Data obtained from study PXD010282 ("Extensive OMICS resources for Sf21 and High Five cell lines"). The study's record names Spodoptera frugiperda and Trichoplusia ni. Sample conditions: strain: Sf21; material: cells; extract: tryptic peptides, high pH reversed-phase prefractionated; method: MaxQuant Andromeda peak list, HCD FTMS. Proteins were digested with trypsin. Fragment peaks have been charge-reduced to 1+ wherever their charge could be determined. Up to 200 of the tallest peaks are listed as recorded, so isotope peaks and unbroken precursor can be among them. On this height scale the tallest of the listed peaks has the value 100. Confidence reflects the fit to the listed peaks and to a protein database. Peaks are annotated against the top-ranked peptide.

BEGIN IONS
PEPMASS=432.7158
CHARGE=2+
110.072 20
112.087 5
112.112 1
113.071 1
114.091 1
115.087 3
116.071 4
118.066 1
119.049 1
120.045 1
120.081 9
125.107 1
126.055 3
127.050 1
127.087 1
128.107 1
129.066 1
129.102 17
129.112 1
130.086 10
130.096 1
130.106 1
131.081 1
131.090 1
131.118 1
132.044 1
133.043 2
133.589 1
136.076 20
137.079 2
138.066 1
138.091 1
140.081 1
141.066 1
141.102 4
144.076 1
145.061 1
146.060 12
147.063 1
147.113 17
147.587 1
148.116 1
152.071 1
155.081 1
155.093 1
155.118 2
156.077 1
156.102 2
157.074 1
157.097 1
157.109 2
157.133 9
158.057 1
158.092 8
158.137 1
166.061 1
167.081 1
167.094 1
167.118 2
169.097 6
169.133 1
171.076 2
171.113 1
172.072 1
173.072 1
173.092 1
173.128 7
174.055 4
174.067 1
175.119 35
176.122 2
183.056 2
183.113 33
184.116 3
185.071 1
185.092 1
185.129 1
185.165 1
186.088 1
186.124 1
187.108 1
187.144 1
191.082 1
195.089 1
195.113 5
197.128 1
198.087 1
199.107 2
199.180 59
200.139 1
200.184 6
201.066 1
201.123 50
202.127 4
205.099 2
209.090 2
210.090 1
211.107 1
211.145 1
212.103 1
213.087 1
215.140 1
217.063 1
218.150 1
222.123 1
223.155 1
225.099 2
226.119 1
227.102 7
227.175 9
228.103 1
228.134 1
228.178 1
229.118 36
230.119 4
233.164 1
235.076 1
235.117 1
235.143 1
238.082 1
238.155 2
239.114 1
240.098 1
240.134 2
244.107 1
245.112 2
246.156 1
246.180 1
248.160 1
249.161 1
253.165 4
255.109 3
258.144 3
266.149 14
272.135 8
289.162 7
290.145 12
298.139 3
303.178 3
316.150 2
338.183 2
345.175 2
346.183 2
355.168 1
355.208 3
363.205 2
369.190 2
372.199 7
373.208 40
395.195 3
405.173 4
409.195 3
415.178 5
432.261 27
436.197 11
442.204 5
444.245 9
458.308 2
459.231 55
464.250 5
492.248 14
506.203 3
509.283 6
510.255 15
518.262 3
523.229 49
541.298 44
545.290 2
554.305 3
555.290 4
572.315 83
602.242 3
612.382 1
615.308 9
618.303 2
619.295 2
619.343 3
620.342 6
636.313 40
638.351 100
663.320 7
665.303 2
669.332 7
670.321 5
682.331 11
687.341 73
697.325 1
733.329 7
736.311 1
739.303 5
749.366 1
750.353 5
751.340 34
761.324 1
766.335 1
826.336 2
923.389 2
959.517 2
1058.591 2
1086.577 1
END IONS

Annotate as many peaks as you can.
112.087 = immonium R-NH3, 129.112 = immonium R, 157.109 = y1-H2O, 158.092 = y1-NH3, 175.119 = y1, 176.122 = y1 M+1, 201.123 = a2, 202.127 = a2 M+1, 211.107 = b2-H2O, 229.118 = b2, 230.119 = b2 M+1, 272.135 = y2-NH3, 289.162 = y2, 298.139 = internal DLS-H2O, 316.150 = internal DLS, 372.199 = y3-CH4SO, 436.197 = y3, 459.231 = y4-CH4SO, 506.203 = y4-NH3, 523.229 = y4, 572.315 = y5-CH4SO, 618.303 = y5-H2O, 636.313 = y5, 687.341 = y6-CH4SO, 733.329 = y6-H2O, 751.340 = y6

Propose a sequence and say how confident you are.
#1 LDLSM(ox)NR (prob. 99%)

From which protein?
SFRICE_040026 (SFRICE_040026, A0A2H1WNK9, Spodoptera frugiperda), residues 465 to 471; the same sequence is also encoded elsewhere (other genes: 1).

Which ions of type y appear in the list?
y1, y2, y3, y4, y5 and y6.

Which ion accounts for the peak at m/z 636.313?
The peak at m/z 636.313 comes from y5, that is, the last 5 residues (LSMNR), charge 1+.

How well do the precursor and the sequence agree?
Expected m/z 432.7158; deviation -0.1 ppm.